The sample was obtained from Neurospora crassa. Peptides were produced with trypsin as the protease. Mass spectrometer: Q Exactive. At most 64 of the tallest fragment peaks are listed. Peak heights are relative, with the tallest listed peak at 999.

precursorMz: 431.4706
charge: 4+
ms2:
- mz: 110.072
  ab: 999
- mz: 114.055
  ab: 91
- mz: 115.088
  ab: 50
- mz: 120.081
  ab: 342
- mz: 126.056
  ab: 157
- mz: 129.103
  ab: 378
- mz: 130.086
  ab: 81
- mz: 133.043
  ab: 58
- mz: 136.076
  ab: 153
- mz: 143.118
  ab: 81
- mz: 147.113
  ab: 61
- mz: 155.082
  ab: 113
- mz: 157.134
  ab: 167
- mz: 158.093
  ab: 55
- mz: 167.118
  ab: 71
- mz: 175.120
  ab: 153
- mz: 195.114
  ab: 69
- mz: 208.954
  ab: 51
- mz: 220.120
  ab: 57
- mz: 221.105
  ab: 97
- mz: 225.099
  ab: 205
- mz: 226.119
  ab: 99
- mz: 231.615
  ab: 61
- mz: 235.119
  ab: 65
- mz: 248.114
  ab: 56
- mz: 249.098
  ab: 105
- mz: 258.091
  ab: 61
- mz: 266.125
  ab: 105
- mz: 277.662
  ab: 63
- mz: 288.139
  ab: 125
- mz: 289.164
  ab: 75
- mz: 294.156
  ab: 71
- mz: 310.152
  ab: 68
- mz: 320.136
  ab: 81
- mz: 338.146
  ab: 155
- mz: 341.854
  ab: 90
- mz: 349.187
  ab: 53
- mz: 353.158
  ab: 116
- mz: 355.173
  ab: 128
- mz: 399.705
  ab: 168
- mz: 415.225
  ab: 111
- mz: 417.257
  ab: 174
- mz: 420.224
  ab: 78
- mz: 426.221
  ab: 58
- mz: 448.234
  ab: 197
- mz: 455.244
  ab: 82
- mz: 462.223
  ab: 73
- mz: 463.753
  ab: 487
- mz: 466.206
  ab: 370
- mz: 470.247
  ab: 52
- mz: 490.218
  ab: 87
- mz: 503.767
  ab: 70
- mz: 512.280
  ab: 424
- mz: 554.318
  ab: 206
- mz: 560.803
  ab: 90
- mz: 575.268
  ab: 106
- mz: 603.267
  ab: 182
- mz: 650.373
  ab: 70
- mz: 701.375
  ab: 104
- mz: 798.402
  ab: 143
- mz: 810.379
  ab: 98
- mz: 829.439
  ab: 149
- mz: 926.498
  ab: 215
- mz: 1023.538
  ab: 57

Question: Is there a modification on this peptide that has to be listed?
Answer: Yes. To report: acetylation on the N-terminus.

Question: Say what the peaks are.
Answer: 147.113 y1 | 417.257 y3 | 554.318 y4 | 277.662 y4^2 | 701.375 y5 | 829.439 y7 | 415.225 y7^2 | 926.498 y8 | 463.753 y8^2 | 1023.538 y9 | 512.280 y9^2 | 341.854 y9^3 | 560.803 y10^2 | 114.055 b1 | 338.146 b3 | 466.206 b4 | 603.267 b5 | 129.103 y1-18 | 130.086 y1-17 | 455.244 y8-17^2 | 503.767 y9-17^2 | 320.136 b3-18 | 310.152 a3 | 575.268 a5 | 155.082 internal PG | 167.118 internal PP-28 | 195.114 internal PP | 225.099 internal SH | 226.119 internal PGA | 235.119 internal HP | 266.125 internal HQ | 349.187 internal PPPG | 353.158 internal SHQ | 420.224 internal PPPGA | 490.218 internal SHQH | 110.072 H immonium | 120.081 F immonium

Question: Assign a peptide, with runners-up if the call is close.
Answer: (ac)-ASHQHPPPGAFHNRK (confidence 0.99)

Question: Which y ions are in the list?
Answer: y1, y3, y4, y5, y7, y8, y9 and y10.

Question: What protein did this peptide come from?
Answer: Aminotransferase (NCU03500, F5HES1), residues 2 to 16.